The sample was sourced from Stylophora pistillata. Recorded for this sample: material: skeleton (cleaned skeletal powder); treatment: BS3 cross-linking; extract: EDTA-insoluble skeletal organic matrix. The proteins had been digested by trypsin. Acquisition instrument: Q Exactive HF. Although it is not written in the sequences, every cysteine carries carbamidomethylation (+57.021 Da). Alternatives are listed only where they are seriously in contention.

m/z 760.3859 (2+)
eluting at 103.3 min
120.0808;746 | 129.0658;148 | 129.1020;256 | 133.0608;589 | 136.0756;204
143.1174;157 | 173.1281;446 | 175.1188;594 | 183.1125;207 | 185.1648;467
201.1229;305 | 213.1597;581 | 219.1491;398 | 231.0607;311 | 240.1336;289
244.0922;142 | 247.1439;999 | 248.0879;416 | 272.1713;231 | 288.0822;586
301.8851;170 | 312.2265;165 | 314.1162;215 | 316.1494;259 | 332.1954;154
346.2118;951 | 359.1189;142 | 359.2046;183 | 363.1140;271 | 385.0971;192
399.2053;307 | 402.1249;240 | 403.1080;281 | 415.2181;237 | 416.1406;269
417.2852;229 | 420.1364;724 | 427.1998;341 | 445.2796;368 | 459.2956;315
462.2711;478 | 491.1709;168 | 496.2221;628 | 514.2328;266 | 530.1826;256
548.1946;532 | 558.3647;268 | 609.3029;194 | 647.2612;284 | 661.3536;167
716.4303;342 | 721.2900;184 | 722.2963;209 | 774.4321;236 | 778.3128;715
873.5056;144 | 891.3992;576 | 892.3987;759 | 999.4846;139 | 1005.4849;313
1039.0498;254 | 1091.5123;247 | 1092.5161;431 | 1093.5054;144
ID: VFVVLSDIVGAGDDN
Confidence in the match: secure
PTMs: none; Elemental formula: C67H106N16O24; Precursor mass error: +0.4 ppm; Matched intensity: 46%; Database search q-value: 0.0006; Organism: Stylophora pistillata; Precursor neutral mass: 1518.757 Da; Peptide ends: one end was not made by the enzyme; Order taken from the database: V1-F2, S6-I8
Explained peaks:
247.14: b2+
346.21: b3+
120.08: immonium F
420.14: y4+
133.06: y1+
288.08: internal GDD
548.19: y6+
248.09: y2+
219.15: a2+
445.28: b4+
459.30: internal FVVL
231.06: y2-NH3+
647.26: y7+
403.11: y4-NH3+
363.11: y3+
558.36: b5+
316.15: internal LSD
530.18: y6-H2O+
402.12: y4-H2O+
415.22: internal VLSD
417.29: a4+
491.17: y5+
312.23: internal VVL
873.51: b8+
359.12: internal AGDD
244.09: internal AGD